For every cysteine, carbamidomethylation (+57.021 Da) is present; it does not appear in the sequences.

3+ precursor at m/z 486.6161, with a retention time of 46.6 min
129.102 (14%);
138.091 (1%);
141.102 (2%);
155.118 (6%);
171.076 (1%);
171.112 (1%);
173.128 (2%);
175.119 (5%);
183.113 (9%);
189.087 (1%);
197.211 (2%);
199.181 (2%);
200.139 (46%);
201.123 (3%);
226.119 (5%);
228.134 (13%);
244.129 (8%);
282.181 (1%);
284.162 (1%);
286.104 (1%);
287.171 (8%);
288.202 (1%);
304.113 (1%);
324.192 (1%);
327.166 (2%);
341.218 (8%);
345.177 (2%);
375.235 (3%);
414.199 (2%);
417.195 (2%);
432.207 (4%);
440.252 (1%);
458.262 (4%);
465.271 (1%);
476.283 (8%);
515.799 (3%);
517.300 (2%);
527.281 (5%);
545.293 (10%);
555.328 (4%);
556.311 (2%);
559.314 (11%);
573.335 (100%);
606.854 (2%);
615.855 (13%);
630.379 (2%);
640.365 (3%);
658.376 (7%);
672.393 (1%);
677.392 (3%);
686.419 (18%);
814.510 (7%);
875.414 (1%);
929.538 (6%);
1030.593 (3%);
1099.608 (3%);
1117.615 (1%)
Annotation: int ST-H2O (171.076), int LS-CO (173.128), y1 (175.119), int LS-H2O (183.113), int ST (189.087), a2 (200.139), int LS (201.123), b2 (228.134), int DK (244.129), int STD-H2O (286.104), y5^2+ (287.171), y2 (288.202), int STD (304.113), b3-NH3 (324.192), int TDK-H2O (327.166), b3 (341.218), int TDK (345.177), y3 (375.235), int LSTD (417.195), int STDK (432.207), int TDKI (458.262), y8^2+ (465.271), y4 (476.283), y9^2+ (515.799), y5-H2O (555.328), y5-NH3 (556.311), y10^2+ (559.314), y5 (573.335), y11-H2O^2+ (606.854), y11^2+ (615.855), y12^2+ (672.393), y6 (686.419), y7 (814.510), y8 (929.538), y9 (1030.593), y10-H2O (1099.608), y10 (1117.615)
ID: NLLSTDKIPTSLR 99%
PTMs: none
Molecular formula: C63H112N18O21
Theoretical neutral mass: 1456.8249 Da
Matched intensity: 81%
Cleavages seen: 12 of 12
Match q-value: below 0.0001
Protein: Hcy-binding domain-containing protein (SMACR_01479, A0A8S8ZT91)
Measured neutral mass: 1456.826 Da
Stretches of unproven order: none

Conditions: Sample source (organism): Sordaria macrospora. Conditions of this sample: strain: R19027 (wild type); genotype: wild type; genome: PRJNA391581; material: mycelium; time: 7 days; medium: BMM liquid medium; method: trypsin digestion, pH 8. Protein digestion was performed with trypsin.